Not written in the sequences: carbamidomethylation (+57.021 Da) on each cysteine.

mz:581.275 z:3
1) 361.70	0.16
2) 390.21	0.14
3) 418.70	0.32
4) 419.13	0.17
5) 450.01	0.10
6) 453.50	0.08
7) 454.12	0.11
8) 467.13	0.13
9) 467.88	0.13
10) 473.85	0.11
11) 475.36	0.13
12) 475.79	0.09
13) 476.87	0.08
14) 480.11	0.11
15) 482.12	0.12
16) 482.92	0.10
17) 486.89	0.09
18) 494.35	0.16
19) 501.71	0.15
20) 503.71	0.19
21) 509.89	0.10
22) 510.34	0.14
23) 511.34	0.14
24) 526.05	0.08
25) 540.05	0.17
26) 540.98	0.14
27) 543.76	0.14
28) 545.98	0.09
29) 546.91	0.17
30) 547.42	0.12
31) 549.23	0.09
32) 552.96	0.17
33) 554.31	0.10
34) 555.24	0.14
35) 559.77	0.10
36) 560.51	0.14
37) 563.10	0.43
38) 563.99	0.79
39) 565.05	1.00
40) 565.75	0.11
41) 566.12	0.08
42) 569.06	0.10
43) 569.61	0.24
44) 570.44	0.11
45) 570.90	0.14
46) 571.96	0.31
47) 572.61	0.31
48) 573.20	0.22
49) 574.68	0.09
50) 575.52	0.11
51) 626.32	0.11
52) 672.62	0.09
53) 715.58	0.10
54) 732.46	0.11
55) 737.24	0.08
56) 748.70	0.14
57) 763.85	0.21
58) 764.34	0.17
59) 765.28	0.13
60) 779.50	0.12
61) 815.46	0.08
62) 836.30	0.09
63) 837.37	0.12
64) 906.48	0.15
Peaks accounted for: 418.70 [y8++]; 494.35 [y4+]; 503.71 [y10++]; 571.96 [y12-H2O++]; 575.52 [precursor-H2O+++]; 779.50 [y7+]; 836.30 [y8+]; 906.48 [b12+]
Call: AQGGPGGGPGGLGGPMDFGR
Estimated confidence: 90%
Modifications: none
Elemental formula: C73H112N24O24S
Bonds covered: 4 of 19
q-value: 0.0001
Neutral mass: 1740.803 Da

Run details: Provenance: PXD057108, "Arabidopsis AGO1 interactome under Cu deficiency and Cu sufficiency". Derived from Arabidopsis thaliana. The study searches for proteins interacting with ARGONAUTE 1 (AGO1) in Arabidopsis seedlings grown under copper deficiency or copper sufficiency. Twin-Strep-tagged AGO1 complexes from independent transgenic lines were affinity purified and identified by tandem MS, with a TST-GFP line as a control for nonspecific binding. Cleaved with trypsin. MS2 spectra: CID, acquired on Orbitrap Fusion. Fragment masses are of low resolution, good to about 0.5 m/z.